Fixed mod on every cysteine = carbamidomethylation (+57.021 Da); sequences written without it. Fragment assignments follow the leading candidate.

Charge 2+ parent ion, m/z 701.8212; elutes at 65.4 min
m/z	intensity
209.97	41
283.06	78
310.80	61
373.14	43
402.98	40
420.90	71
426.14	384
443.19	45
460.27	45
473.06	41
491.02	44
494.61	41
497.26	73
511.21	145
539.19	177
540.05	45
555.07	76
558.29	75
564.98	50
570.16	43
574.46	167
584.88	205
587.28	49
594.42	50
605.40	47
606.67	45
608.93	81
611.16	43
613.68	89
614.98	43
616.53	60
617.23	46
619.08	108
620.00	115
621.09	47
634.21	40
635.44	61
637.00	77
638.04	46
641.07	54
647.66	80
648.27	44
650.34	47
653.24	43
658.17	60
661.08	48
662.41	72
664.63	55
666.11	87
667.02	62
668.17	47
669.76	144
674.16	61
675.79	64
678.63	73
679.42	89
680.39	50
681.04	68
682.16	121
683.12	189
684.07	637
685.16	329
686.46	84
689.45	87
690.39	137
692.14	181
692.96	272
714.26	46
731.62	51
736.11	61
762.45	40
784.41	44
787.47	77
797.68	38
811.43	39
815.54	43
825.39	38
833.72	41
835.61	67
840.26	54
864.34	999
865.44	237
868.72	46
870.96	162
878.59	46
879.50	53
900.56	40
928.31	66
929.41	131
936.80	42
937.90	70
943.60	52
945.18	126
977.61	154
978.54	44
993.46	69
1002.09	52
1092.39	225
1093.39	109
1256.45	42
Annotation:
373.14  y3
460.27  y4
864.34  y7
977.61  y8
1092.39  y9
426.14  b3
539.19  b4
1256.45  b10
443.19  y4-NH3
283.06  a2
511.21  a4
692.96  p-H2O 2+
540.05  b4 isotope
865.44  y7 isotope
978.54  y8 isotope
1093.39  y9 isotope
Best candidate: YFDLPFCSPEK
Confidence: confident
Calculated mass: 1401.6275 Da
Matched intensity: 31%
Bonds covered: 6 of 10
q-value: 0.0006
Neutral mass: 1401.628 Da
Stretches of unproven order: Y1-F2, P5-C7, P9-E10

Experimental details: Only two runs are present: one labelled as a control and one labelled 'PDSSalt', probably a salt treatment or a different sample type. The digest was prepared with trypsin. Tandem mass spectra were obtained by CID. Fragments were measured at unit resolution, so match them within 0.5 m/z.